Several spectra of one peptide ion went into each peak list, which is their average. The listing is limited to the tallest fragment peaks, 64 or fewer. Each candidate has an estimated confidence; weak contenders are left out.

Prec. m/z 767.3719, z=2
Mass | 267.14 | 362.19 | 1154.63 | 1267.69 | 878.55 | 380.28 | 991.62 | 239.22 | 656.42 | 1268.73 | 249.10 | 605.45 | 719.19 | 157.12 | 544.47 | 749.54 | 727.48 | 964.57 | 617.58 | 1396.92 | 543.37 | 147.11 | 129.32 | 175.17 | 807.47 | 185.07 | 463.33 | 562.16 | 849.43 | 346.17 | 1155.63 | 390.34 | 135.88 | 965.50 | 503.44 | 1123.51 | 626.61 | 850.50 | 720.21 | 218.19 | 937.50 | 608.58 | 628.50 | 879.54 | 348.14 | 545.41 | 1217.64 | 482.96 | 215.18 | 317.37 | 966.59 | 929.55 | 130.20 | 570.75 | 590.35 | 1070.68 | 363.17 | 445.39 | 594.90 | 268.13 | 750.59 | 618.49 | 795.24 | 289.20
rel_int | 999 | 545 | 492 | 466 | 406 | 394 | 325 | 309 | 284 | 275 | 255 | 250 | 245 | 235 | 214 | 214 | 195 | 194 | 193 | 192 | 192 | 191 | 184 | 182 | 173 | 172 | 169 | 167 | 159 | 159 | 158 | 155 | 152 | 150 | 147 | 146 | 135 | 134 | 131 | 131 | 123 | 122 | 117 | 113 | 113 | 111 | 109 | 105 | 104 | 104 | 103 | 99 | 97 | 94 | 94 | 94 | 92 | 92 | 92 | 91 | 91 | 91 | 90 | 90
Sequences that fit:
#1 HEIYLASDC[Carbamidomethyl]QVAK | confident, 99%
Molecular formula: C66H104N18O22S
Monoisotopic mass: 1532.7293 Da
Residues the ladder does not order: S7-D8
Fragment matches: {"b2": 267.14, "b3-H2O": 362.19, "y10": 1154.63, "y11": 1267.69, "y8": 878.55, "b3": 380.28, "y9": 991.62, "a2": 239.22, "b5": 656.42, "y11 13C": 1268.73, "y5": 605.45, "b6": 727.48, "y12": 1396.92, "b4": 543.37, "y1": 147.11, "y7": 807.47, "y10 13C": 1155.63, "y2": 218.19, "a5": 628.50, "y8 13C": 879.54, "b10": 1217.64, "y3": 317.37, "b8": 929.55, "b3-H2O 13C": 363.17, "y4": 445.39}

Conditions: Derived from Zea mays. MS2 fragmentation method: HCD. The fragment scans are low resolution (about ±0.5 m/z).